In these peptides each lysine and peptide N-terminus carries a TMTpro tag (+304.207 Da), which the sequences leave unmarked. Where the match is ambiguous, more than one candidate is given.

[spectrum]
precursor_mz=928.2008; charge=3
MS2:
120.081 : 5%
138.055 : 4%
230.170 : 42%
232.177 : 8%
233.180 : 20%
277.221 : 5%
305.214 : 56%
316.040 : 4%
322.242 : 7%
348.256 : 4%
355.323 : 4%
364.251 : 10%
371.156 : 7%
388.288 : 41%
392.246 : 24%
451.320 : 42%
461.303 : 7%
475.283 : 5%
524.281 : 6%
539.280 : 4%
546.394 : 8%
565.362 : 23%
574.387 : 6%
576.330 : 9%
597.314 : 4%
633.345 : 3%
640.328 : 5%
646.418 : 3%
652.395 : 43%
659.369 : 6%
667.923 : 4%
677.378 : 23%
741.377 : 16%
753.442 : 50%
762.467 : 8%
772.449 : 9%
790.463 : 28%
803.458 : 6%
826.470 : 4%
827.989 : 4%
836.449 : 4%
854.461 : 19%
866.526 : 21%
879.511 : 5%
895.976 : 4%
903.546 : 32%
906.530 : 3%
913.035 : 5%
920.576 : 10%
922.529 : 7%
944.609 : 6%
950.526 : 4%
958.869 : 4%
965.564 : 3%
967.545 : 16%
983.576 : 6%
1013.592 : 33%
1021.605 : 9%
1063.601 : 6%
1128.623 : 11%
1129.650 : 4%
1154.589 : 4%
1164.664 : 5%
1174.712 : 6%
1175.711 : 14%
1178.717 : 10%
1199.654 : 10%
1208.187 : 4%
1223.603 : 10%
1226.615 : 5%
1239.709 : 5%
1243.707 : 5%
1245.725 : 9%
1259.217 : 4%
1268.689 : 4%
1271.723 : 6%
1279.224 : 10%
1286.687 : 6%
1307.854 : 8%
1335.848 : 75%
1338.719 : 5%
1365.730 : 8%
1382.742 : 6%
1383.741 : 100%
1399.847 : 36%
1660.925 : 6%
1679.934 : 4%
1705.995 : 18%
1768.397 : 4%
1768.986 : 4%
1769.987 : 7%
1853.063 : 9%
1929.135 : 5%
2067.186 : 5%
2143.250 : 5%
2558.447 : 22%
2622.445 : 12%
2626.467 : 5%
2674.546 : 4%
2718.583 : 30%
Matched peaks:
ion	m/z
Imm-F	120.081
intact tag	305.214
a1	364.251
int. PSAD	371.156
b1	392.246
y1	451.320
b2-CH4SO	475.283
b2	539.280
int. LK	546.394
y2	565.362
b3-CH4SO	576.330
b3	640.328
y3	652.395
b4-CH4SO	677.378
b4	741.377
y4	753.442
b5-CH4SO	790.463
a5	826.470
b10++	827.989
b5-H2O	836.449
b5	854.461
y5	866.526
b6-CH4SO	903.546
p-NH3+++	922.529
b12-NH3++	950.526
b6	967.545
y6	1013.592
y13++	1021.605
y7	1128.623
y8	1199.654
y9-H2O	1268.689
y9	1286.687
b7-CH4SO	1335.848
y10-H2O	1365.730
y10	1383.741
b7	1399.847
b11-CH4SO	1705.995
b11	1769.987
b12-CH4SO	1853.063
y12	1929.135
b14-CH4SO	2067.186
y14	2143.250
Suggested sequence: SM[Oxidation]TTILKPSADFLTSNK
Confidence: 0.99
Mods: oxidation on M2; Molecular formula: C105[13C]21H211N23[15N]6O37S; Calculated mass: 2781.5768 Da; Mass error: +1.4 ppm; Explained intensity: 64%; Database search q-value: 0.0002; Protein match: Dedicator of cytokinesis protein 9 (Dock9, Q8BIK4); Taxon: Mus musculus

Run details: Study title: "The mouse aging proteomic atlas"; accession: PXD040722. Sample: Mus musculus. Recorded for this sample: strain: C57BL/6J; genotype: wild type; mixed in run: ages 6, 15, 24 and 30 months. The digesting enzyme was trypsin. Instrument = Orbitrap Fusion Lumos.